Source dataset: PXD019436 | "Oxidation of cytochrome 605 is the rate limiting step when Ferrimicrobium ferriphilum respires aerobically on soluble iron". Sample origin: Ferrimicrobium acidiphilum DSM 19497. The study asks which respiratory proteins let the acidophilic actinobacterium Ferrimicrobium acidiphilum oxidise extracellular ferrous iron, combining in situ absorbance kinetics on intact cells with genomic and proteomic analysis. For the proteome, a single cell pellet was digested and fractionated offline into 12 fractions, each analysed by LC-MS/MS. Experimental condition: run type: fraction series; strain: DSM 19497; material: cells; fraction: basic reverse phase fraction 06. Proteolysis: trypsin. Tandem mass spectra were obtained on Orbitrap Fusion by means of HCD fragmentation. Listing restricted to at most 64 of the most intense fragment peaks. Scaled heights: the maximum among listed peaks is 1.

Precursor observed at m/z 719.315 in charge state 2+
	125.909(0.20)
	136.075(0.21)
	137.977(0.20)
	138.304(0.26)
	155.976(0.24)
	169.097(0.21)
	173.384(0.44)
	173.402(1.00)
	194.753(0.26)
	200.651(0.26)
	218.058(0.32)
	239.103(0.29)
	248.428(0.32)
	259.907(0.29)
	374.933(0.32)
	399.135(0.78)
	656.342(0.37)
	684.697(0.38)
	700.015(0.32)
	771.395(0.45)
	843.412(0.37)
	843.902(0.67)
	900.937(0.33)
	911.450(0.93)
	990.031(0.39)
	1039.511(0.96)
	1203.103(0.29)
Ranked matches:
* AFQENHALQC[+57.0215]GY	tentative, 50%
* something unlisted	tentative, 50%
Neutral mass: 1436.615 Da
Identified fragments:
y2 239.103
y3 399.135
b8 911.450
b9 1039.511
Imm-Y 136.075